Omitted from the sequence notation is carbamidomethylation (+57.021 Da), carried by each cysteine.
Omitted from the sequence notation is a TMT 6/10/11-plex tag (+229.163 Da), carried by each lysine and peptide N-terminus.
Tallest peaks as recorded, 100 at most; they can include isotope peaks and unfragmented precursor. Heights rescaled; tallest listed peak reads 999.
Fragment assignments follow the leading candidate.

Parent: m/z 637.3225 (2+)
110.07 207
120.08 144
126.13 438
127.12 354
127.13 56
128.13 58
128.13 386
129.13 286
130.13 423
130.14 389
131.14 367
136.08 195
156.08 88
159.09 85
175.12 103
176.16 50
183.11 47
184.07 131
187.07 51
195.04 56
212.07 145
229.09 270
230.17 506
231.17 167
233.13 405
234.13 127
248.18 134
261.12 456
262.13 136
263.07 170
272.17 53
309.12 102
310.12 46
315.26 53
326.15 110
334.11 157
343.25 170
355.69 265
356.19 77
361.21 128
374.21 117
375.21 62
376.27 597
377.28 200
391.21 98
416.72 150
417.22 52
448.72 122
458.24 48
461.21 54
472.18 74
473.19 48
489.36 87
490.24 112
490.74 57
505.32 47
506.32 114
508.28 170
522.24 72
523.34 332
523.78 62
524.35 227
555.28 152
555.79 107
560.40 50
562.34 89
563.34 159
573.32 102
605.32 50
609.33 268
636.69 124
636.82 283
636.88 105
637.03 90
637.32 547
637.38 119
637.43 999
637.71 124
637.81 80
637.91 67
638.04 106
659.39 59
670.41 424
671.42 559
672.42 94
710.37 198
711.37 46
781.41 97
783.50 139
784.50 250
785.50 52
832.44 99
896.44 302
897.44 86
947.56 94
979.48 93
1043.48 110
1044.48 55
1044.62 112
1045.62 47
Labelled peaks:
ion	m/z
b1 +L	343.25
b2 +Y	506.32
b3 +G	563.34
b4 +M[+15.9949]	710.37
b5 +A	781.41
b6 +D	896.44
b7 +M[+15.9949]	1043.48
b6-CH4SO	832.44
b7-CH4SO	979.48
a1	315.26
prec-CH4SO++	605.32
immonium Y	136.08
intact tag	230.17
reporter ion	126.13
reporter ion	127.12
reporter ion	127.13
reporter ion	128.13
reporter ion	128.13
reporter ion	129.13
reporter ion	130.13
reporter ion	130.14
reporter ion	131.14
intact tag isotope	231.17
b4 isotope	711.37
b6 isotope	897.44
b7 isotope	1044.48
Shortlist:
1) LYGM[+15.9949]ADM[+15.9949]LV, 90%
PTMs: oxidation on M4 and oxidation on M7; Calculated mass: 1272.6297 Da; Mass error: +0.6 ppm; Cleavages seen: 7 of 8; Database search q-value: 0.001; Protein: 4-hydroxy-tetrahydrodipicolinate reductase (dapB, A0ABX6NEU1); Position in protein: 252-260; Precursor neutral mass: 1272.630 Da

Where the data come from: Derived from Oceanidesulfovibrio marinus. Sample details: run type: fraction series; strain: CS1; material: cells. Cleaved with trypsin. MS/MS on Q Exactive Plus, fragmentation by HCD.